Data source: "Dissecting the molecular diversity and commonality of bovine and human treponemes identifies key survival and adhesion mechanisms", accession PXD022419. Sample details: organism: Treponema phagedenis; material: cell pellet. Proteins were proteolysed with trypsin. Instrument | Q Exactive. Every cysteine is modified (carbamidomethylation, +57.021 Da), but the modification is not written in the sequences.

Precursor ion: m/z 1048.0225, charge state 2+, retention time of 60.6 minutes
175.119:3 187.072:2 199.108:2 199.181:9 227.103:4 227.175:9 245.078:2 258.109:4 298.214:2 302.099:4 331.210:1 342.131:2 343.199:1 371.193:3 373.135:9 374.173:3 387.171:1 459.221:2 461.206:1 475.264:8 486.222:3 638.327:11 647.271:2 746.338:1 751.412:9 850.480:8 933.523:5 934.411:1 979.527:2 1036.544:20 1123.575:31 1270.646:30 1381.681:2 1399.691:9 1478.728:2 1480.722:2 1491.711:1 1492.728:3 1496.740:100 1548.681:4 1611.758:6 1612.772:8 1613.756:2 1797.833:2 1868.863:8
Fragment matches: 175.12 is y1 +R, 331.21 is y3 +GV, 475.26 is y5 +GS, 638.33 is y6 +Y, 751.41 is y7 +L, 850.48 is y8 +V, 979.53 is y9 +E, 1036.54 is y10 +G, 1123.58 is y11 +S, 1270.65 is y12 +F, 1399.69 is y13 +E, 1496.74 is y14 +P, 1611.76 is y15 +D, 1797.83 is y17 +GE, 1868.86 is y18 +A, 227.18 is b2 +IL, 298.21 is b3 +A, 1381.68 is y13-H2O, 1478.73 is y14-H2O, 199.18 is a2, 187.07 is int GE, 199.11 is int PE-CO, 227.10 is int PE, 245.08 is int ED, 258.11 is int AGE, 302.10 is int GED, 342.13 is int EDP, 371.19 is int LAGE, 373.14 is int AGED, 374.17 is int PEF, 461.21 is int PEFS, 647.27 is int PEFSGE, 1612.77 is y15 13C
Possible sequences:
1. ILAGEDPEFSGEVLYGSGVR, 0.99
Modifications: none
Molecular formula: C93H143N23O32
Theoretical neutral mass: 2094.0269 Da
Precursor mass error: +1.7 ppm
Matched intensity: 92%
Bond coverage: 15 of 19
Precursor neutral mass: 2094.030 Da
Order not fixed by the main ion series: G4-E5, G16-S17, G18-V19